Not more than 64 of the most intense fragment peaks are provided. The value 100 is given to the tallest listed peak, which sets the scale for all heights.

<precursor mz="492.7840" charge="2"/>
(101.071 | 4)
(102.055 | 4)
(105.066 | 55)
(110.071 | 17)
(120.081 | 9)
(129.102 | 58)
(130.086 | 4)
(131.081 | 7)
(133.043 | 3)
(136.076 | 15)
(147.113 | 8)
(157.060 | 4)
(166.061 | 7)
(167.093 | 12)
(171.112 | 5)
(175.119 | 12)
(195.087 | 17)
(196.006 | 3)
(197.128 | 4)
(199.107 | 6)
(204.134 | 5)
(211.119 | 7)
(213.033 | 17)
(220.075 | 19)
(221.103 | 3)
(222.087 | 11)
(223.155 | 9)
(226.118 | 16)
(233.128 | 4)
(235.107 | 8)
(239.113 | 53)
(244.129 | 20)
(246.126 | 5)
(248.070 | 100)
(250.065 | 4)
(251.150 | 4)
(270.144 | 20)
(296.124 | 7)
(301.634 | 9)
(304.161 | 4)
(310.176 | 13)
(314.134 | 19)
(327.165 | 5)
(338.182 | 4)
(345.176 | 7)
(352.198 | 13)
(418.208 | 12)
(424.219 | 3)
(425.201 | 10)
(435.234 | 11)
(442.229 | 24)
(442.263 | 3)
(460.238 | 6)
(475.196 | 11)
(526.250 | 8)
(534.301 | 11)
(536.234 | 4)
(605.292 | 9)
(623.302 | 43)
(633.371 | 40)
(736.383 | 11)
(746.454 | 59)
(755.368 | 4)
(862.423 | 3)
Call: THIVVPYR (near certain)
Modifications: none
Molecular formula: C46H73N13O11
Calculated mass: 983.5553 Da
Error: -1.8 ppm
Share of listed intensity explained: 29%
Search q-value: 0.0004
Assigned peaks: imm(H) = 110.071 | imm(Y) = 136.076 | y1 = 175.119 | a2 = 211.119 | b2-H2O = 221.103 | b2 = 239.113 | y2 = 338.182 | b3 = 352.198 | y3-NH3 = 418.208 | y3 = 435.234 | y7++ = 442.263 | y4 = 534.301 | y5 = 633.371 | y6 = 746.454

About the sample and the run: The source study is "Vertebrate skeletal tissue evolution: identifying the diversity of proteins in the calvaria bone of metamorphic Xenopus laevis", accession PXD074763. The biological source of the sample is Xenopus laevis. The sample: material: calvaria bone (frontoparietal); time: stage NF60 (metamorphic tadpole). Enzymatic digestion was performed using trypsin. How were the spectra acquired? On Q Exactive HF-X, using HCD.